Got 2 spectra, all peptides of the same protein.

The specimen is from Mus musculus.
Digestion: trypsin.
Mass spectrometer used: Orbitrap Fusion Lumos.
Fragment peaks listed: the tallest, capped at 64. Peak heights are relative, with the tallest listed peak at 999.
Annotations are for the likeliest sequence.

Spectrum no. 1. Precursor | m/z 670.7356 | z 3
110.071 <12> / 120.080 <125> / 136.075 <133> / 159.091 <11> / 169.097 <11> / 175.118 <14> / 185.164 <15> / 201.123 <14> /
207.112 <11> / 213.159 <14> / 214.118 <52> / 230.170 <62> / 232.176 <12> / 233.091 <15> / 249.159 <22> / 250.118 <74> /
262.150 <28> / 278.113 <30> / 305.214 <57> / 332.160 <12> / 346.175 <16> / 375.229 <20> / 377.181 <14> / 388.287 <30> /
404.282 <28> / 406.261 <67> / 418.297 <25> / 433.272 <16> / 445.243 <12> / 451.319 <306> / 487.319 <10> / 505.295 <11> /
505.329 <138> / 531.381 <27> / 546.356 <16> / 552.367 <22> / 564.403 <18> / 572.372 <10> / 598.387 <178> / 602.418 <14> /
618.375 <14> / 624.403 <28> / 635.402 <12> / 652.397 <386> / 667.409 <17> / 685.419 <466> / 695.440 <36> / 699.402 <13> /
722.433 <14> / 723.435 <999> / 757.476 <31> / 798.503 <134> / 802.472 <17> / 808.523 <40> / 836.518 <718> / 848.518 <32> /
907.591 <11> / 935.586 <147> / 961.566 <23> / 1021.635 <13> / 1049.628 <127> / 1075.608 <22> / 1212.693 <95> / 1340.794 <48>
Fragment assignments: {"120.080": "Imm-F", "136.075": "Imm-Y", "185.164": "int. LV-CO", "201.123": "int. IS", "213.159": "int. LV", "214.118": "int. VN", "250.118": "int. NY-CO", "278.113": "int. NY", "305.214": "tag ion", "377.181": "int. VNY", "406.261": "b1", "451.319": "y1", "487.319": "b2-H2O", "505.329": "b2", "598.387": "y2", "624.403": "a3", "652.397": "b3", "667.409": "y3-H2O", "685.419": "y3", "695.440": "a4", "723.435": "b4", "798.503": "y4", "808.523": "a5", "836.518": "b5", "907.591": "a6", "935.586": "b6", "961.566": "y5", "1021.635": "a7", "1049.628": "b7", "1075.608": "y6", "1212.693": "b8", "1340.794": "y9-H2O"}
Peptide: [+304.2071]-TVFALVNYISFK[+304.2071], 0.99

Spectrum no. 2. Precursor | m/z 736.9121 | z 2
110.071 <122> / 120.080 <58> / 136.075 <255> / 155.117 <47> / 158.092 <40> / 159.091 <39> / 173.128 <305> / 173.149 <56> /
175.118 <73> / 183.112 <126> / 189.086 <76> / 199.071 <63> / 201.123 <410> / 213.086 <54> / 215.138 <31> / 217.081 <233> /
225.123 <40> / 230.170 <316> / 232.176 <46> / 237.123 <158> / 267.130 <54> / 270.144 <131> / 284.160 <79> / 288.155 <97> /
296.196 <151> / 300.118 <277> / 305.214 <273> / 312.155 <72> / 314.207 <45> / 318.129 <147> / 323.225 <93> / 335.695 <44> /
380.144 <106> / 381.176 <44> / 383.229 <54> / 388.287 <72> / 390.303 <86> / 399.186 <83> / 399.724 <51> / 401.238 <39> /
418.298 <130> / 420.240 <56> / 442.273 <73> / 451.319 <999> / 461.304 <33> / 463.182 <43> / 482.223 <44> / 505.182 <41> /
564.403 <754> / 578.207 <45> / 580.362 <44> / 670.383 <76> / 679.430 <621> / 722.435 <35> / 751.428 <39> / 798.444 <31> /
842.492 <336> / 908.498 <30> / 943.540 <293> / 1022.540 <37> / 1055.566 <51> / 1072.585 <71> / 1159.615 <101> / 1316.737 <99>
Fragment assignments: {"136.075": "Imm-Y", "173.128": "a2", "183.112": "b2-H2O", "189.086": "int. SE-CO", "199.071": "int. SE-H2O", "201.123": "b2", "217.081": "int. SE", "270.144": "int. SIS-H2O", "288.155": "int. SIS", "296.196": "b3-H2O", "300.118": "int. SET-H2O", "305.214": "tag ion", "314.207": "b3", "318.129": "int. SET", "380.144": "int. TYD", "383.229": "b4-H2O", "401.238": "b4", "451.319": "y1", "564.403": "y2", "679.430": "y3", "842.492": "y4", "943.540": "y5", "1072.585": "y6", "1159.615": "y7"}
Peptide: LSISETYDLK[+304.2071], 0.99

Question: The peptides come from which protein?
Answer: Alpha-1-antiproteinase (SERPINA1, P34955, Bos taurus).

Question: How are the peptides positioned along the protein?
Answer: TVFALVNYISFK (202-213), LSISETYDLK (313-322).

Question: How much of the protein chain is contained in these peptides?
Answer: 5% (22 of 416 residues).